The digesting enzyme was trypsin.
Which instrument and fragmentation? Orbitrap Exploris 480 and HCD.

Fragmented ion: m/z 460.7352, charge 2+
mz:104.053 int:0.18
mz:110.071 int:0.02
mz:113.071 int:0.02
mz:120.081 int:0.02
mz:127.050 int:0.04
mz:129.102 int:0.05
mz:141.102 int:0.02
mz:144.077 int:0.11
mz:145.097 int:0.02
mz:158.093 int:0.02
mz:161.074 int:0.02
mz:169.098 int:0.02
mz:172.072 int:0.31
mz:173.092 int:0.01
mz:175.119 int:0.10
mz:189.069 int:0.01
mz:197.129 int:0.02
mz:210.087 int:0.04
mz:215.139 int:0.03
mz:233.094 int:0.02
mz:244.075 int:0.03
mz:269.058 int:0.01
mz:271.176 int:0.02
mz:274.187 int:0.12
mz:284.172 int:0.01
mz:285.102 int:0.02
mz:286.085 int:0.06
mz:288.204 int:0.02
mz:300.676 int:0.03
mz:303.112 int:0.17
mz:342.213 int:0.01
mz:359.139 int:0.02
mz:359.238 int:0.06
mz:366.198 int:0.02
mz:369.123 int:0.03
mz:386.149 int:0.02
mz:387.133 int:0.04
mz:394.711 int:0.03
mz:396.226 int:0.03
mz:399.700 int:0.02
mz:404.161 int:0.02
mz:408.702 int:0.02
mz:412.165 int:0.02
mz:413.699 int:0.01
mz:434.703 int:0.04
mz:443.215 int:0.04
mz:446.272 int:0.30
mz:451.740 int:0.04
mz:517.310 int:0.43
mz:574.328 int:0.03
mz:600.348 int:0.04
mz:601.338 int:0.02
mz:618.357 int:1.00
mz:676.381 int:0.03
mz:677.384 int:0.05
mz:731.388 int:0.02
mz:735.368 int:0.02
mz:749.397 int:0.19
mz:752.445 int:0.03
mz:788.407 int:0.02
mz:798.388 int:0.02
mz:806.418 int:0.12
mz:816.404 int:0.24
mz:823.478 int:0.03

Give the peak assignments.
104.053 Imm-M | 144.077 a2 | 145.097 int TA-CO | 158.093 y1-NH3 | 161.074 int GM-CO | 172.072 b2 | 173.092 int TA | 175.119 y1 | 189.069 int GM | 233.094 int MT | 271.176 y2-NH3 | 285.102 b3-H2O | 286.085 b3-NH3 | 288.204 y2 | 300.676 y6-H2O^2 | 303.112 b3 | 342.213 y3-NH3 | 359.238 y3 | 366.198 y7-H2O^2 | 386.149 b4-H2O | 387.133 b4-NH3 | 394.711 y8-H2O^2 | 404.161 b4 | 446.272 y4 | 517.310 y5 | 600.348 y6-H2O | 618.357 y6 | 731.388 y7-H2O | 749.397 y7 | 788.407 y8-H2O | 806.418 y8

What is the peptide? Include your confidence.
NGMTASAIR
Conf.: 0.99

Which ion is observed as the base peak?
m/z 618.357 is identified as y6, representing the last 6 residues (TASAIR), charge 1+.

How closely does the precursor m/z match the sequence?
The theoretical m/z is 460.7346, which gives an error of +1.4 ppm.

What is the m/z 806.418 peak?
What appears at m/z 806.418 is y8, namely the last 8 residues (GMTASAIR), charge 1+.